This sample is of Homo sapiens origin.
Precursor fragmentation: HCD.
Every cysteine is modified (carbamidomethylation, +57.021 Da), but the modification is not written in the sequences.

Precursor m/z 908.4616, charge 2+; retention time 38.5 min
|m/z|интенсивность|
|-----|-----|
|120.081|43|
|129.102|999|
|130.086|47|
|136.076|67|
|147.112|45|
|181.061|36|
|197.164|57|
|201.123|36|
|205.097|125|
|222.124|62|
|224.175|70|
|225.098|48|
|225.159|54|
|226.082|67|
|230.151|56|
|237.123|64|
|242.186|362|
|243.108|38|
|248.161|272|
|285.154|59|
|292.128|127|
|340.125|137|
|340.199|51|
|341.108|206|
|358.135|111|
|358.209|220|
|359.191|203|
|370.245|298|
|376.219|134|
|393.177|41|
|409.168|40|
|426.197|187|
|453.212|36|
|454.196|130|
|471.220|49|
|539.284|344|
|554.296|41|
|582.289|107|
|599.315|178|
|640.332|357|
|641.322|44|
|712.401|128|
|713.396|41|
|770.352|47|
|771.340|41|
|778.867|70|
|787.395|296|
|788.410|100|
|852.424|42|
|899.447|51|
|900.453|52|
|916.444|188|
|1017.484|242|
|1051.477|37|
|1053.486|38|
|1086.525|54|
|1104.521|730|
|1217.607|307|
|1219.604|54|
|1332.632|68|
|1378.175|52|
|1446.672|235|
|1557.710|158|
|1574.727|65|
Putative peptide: LKQNDISTEFTYQTK
Est. probability: 99%
Could also be: -
Modified residues: none
Calculated mass: 1814.9050 Da
Share of listed intensity explained: 78%
From protein: Ribokinase (RBKS, Q9H477)
Residues: 88-102
Measured neutral mass: 1814.909 Da
Residues whose order the peaks leave open: L1-K2
Peak identities:
129.102	y1-H2O
1104.521	y9
242.186	b2
640.332	y5
539.284	y4
1217.607	y10
370.245	b3
787.395	y6
248.161	y2
1017.484	y8
1446.672	y12
358.209	y3-H2O
359.191	y3-NH3
916.444	y7
599.315	b5
1557.710	y13-NH3
376.219	y3
712.401	b6
292.128	internal YQ
358.135	internal QND
582.289	b5-NH3
224.175	b2-H2O
778.867	y13-H2O++
1332.632	y11
136.076	Y immonium
1574.727	y13
230.151	y2-H2O
225.159	b2-NH3
899.447	precursor-H2O++
471.220	internal QNDI
130.086	y1-NH3
147.112	y1
120.081	F immonium
393.177	internal TYQ
243.108	internal QN
201.123	internal IS